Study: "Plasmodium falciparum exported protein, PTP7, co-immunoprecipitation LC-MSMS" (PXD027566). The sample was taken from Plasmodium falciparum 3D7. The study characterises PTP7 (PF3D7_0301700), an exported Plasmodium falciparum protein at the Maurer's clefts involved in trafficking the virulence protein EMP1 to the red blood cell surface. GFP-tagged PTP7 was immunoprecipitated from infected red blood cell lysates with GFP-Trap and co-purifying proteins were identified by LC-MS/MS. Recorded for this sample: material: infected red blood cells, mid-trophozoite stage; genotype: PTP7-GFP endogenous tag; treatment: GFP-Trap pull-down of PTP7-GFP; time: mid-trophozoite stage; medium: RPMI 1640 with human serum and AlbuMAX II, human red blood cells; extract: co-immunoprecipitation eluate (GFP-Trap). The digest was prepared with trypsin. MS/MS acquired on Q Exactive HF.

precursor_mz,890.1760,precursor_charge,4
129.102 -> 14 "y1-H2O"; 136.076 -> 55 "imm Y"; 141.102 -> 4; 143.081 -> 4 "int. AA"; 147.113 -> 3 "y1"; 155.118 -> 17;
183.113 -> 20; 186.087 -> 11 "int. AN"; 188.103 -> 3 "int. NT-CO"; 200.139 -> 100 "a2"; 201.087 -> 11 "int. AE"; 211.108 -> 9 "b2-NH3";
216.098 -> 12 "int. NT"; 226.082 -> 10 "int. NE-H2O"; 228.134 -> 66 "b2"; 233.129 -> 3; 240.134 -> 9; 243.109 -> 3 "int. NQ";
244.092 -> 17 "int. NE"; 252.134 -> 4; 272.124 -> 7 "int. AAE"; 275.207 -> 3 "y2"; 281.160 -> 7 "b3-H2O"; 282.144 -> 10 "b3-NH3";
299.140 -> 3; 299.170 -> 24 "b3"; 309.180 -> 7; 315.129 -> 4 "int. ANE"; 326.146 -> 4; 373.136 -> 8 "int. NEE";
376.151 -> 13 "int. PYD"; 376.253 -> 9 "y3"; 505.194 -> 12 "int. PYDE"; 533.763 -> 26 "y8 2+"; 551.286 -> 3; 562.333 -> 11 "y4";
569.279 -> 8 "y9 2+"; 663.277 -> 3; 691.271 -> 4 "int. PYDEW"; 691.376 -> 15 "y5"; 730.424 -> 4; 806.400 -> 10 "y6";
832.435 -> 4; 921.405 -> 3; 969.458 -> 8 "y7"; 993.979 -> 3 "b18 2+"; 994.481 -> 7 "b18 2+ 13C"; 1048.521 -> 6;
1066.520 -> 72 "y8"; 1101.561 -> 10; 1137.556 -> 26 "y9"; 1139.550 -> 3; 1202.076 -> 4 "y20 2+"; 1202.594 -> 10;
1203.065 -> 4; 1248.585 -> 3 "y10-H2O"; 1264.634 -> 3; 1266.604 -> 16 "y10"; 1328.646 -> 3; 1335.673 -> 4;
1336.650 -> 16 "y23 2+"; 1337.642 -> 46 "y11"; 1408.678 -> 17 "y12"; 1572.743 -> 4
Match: NLANEENTPTAPHLIENQYAAEAPYDEWTKK
Confidence: 0.99
Cleavages seen: 17 of 30
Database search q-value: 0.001
From protein: Small ribosomal subunit protein uS2 (RPS2, Q8IJD4)
Taxon: Plasmodium falciparum
Residues whose order the peaks leave open: N1-L2, N4-T8, P9-A11, P12-Q18